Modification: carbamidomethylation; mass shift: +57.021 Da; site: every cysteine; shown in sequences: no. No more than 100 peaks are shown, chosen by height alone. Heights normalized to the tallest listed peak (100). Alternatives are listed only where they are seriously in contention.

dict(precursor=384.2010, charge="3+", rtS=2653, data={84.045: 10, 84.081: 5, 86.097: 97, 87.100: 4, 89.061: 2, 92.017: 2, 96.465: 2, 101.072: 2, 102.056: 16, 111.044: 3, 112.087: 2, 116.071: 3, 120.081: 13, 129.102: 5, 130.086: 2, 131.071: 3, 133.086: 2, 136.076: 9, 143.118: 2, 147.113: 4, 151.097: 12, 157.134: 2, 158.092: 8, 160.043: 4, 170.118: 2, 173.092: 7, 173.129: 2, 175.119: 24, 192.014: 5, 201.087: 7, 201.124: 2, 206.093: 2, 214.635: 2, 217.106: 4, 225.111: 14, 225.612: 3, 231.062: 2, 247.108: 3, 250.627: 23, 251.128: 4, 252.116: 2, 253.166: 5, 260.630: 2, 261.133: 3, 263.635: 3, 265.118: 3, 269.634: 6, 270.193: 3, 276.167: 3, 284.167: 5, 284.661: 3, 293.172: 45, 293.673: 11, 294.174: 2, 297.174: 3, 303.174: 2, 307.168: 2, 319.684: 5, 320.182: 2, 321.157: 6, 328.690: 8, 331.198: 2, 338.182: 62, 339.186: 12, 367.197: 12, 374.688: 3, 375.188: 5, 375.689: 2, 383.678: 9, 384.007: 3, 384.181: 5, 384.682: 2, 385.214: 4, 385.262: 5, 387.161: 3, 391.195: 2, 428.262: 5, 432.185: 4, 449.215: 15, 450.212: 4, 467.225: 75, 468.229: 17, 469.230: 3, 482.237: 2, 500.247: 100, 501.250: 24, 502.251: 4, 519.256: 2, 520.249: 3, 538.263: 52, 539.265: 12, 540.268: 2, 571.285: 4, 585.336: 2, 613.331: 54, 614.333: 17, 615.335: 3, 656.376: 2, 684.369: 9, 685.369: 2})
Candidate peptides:
* LRDDLAEYR [0.99]
PTMs: none
Formula: C49H79N15O17
Bonds covered: 7 of 8
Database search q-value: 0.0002
Measured neutral mass: 1149.581 Da
Order taken from the database: none
Fragment matches: immonium E-H2O (84.045) | immonium L/I (86.097) | immonium L/I isotope (87.100) | immonium E (102.056) | immonium R-NH3 (112.087) | immonium Y (136.076) | y1-NH3 (158.092) | int AE-CO (173.092) | y1 (175.119) | int AE (201.087) | y3-H2O++ (225.111) | y3-H2O++ isotope (225.612) | int DD (231.062) | b4++ (250.627) | b4++ isotope (251.128) | b2-NH3 (253.166) | y4-H2O++ (260.630) | y4++ (269.634) | b2 (270.193) | b5++ (307.168) | y2-NH3 (321.157) | y2 (338.182) | y2 isotope (339.186) | y6-H2O++ (374.688) | int RDD (387.161) | y3-H2O (449.215) | y3 (467.225) | y3 isotope (468.229) | y3 2nd isotope (469.230) | b4-H2O (482.237) | b4 (500.247) | b4 isotope (501.250) | b4 2nd isotope (502.251) | y8++ (519.256) | y4-H2O (520.249) | y4 (538.263) | y4 isotope (539.265) | y4 2nd isotope (540.268) | a5 (585.336) | b5 (613.331) | b5 isotope (614.333) | b5 2nd isotope (615.335) | a6 (656.376) | b6 (684.369) | b6 isotope (685.369)

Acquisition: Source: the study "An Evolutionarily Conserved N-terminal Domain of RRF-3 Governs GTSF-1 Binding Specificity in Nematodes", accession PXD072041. The study's record names Caenorhabditis briggsae and Pristionchus pacificus. Sample conditions: material: whole animals (gravid adults); genotype: wild type; treatment: IgG control (rabbit IgG); time: adult; extract: immunoprecipitation. Protein digestion was performed with trypsin. Measured on Q Exactive Plus (HCD).